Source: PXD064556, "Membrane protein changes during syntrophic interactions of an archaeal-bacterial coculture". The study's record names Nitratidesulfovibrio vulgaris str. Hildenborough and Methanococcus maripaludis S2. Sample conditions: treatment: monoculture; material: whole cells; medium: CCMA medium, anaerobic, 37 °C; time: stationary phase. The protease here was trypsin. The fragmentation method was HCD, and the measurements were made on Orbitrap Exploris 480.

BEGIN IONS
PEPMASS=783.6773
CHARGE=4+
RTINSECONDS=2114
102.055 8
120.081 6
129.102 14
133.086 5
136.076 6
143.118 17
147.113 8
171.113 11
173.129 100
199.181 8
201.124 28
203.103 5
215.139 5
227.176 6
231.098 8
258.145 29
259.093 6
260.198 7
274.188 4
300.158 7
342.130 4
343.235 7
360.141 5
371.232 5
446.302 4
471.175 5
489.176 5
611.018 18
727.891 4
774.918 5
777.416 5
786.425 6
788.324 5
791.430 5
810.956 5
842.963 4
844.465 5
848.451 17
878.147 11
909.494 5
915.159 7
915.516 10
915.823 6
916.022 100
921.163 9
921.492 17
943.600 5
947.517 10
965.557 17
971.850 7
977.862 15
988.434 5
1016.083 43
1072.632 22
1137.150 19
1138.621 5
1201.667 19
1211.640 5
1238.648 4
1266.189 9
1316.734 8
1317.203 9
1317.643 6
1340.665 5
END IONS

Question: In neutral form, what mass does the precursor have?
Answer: That works out to 3130.680 Da: (m/z − 1.00728) × 4.

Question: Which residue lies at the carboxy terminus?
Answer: Residue: lysine (K).

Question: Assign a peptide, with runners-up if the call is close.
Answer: SLGLETEEEITVPIYKRDDLVEGVSVIK (near certain)

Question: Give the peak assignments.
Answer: y1 = 147.11; y2 = 260.20; y4 = 446.30; y9 = 943.60; y14²⁺ = 810.96; y16²⁺ = 916.02; y16³⁺ = 611.02; y17²⁺ = 965.56; y18²⁺ = 1016.08; y19²⁺ = 1072.63; y20²⁺ = 1137.15; y21²⁺ = 1201.67; y22²⁺ = 1266.19; y22³⁺ = 844.47; y23²⁺ = 1316.73; y23³⁺ = 878.15; y24³⁺ = 921.16; y26³⁺ = 977.86; b2 = 201.12; b3 = 258.15; b4 = 371.23; y1-H2O = 129.10; y4-NH3²⁺ = 215.14; a2 = 173.13; a4 = 343.24; int LG-CO = 143.12; int LG = 171.11; int ET-CO = 203.10; int ET = 231.10; int EE = 259.09; int GLE = 300.16; int ETE-H2O = 342.13; int ETE = 360.14; imm. E = 102.06; imm. Y = 136.08; y24³⁺ 13C = 921.49

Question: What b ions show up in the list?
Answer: b2, b3 and b4.

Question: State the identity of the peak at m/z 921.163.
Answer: The peak at m/z 921.163 comes from y24³⁺, that is, the last 24 residues (ETEEEITVPIYKRDDLVEGVSVIK), charge 3+.

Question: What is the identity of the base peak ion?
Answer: m/z 916.022 is y16²⁺: the last 16 residues (PIYKRDDLVEGVSVIK), charge 2+.